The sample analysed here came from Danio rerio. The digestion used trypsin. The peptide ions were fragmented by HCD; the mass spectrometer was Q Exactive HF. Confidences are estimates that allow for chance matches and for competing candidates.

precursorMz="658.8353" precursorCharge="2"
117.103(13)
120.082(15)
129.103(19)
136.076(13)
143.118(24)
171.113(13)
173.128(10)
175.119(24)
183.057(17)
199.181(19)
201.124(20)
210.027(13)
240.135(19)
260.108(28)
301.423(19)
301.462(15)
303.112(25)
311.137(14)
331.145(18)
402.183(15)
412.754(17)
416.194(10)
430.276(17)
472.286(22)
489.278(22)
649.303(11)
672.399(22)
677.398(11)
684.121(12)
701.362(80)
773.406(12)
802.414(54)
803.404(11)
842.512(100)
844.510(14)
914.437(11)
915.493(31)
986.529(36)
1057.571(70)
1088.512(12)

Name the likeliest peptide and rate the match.
#1 VC(cam)AALTPDSQVR	high

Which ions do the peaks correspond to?
701.362 y6, 1057.571 y10, 802.414 y7, 986.529 y9, 915.493 y8, 260.108 b2, 303.112 internal C(cam)AA, 175.119 y1, 489.278 y4, 331.145 b3, 402.183 b4